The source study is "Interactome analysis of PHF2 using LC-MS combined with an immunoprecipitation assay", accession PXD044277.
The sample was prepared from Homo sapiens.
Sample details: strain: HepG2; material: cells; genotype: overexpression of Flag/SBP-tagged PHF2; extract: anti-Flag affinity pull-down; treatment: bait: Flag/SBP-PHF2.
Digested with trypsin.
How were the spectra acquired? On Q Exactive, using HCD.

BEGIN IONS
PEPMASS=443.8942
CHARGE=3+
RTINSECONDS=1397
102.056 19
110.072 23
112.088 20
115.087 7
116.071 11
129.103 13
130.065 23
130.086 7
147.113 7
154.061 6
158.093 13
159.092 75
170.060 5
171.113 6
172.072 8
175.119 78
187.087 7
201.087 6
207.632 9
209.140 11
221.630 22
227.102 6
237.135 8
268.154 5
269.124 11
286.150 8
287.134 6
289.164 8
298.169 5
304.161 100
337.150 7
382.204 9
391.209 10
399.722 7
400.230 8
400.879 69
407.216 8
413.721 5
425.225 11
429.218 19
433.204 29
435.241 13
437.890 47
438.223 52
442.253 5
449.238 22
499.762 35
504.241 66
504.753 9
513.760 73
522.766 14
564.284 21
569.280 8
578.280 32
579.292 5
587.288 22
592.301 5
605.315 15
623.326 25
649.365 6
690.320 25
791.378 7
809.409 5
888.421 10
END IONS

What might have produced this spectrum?
1) ERRPTWAEER [very high, 99%]

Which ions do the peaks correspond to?
y1 (175.12), y2 (304.16), y3 (433.20), y4 (504.24), y5 (690.32), y7 (888.42), y8(2+) (522.77), y9(3+) (400.88), b2 (286.15), b3 (442.25), b3(2+) (221.63), b6(2+) (413.72), b7(2+) (449.24), b8(2+) (513.76), b9(2+) (578.28), y1-NH3 (158.09), y2-NH3 (287.13), y5-NH3(2+) (337.15), y9-NH3(2+) (592.30), b2-NH3 (269.12), b3-NH3 (425.23), b5-NH3 (623.33), b6-NH3 (809.41), b8-H2O(2+) (504.75), b9-H2O(2+) (569.28), a1 (102.06), parent-H2O(3+) (437.89), parent-NH3(3+) (438.22), internal AE (201.09), Imm-R-NH3 (112.09), Imm-W (159.09)